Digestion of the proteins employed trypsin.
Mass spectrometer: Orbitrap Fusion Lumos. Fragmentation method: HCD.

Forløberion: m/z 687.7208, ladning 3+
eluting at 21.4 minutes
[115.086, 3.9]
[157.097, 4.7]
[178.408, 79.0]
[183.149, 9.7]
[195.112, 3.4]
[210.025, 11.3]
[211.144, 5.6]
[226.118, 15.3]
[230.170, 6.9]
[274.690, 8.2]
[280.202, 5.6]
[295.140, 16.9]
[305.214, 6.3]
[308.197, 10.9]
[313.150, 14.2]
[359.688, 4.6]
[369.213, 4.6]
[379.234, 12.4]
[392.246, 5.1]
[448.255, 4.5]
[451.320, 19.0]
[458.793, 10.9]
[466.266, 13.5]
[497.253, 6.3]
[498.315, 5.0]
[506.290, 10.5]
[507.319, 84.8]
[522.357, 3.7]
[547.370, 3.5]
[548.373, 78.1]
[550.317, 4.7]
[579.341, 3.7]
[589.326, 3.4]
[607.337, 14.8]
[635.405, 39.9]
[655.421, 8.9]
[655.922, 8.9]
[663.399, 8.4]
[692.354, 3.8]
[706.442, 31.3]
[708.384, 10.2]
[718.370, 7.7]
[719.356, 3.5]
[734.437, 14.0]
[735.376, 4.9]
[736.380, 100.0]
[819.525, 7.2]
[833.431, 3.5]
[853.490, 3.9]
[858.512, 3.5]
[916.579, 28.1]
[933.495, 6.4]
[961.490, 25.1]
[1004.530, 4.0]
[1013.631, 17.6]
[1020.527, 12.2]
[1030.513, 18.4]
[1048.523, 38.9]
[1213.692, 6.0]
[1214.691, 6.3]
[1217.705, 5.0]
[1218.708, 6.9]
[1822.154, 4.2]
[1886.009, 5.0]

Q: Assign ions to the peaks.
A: 451.320 is y1 | 548.373 is y2 | 274.690 is y2++ | 635.405 is y3 | 706.442 is y4 | 819.525 is y5 | 916.579 is y6 | 458.793 is y6++ | 1013.631 is y7 | 507.319 is y7++ | 392.246 is b1 | 506.290 is b2 | 607.337 is b3 | 736.380 is b4 | 833.431 is b5 | 961.490 is b6 | 1048.523 is b7 | 498.315 is y7-H2O++ | 589.326 is b3-H2O | 718.370 is b4-H2O | 719.356 is b4-NH3 | 1030.513 is b7-H2O | 579.341 is a3 | 708.384 is a4 | 933.495 is a6 | 1020.527 is a7 | 183.149 is internal PI-CO | 195.112 is internal PP | 211.144 is internal PI | 226.118 is internal PQ | 295.140 is internal PQS-H2O | 308.197 is internal PPI | 313.150 is internal PQS | 369.213 is internal PIAS | 379.234 is internal PPIA | 466.266 is internal PPIAS | 305.214 is intact tag

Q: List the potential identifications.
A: {"[TMTpro]-SNTEPQSPPIASPK[TMTpro]": "secure, 99%"}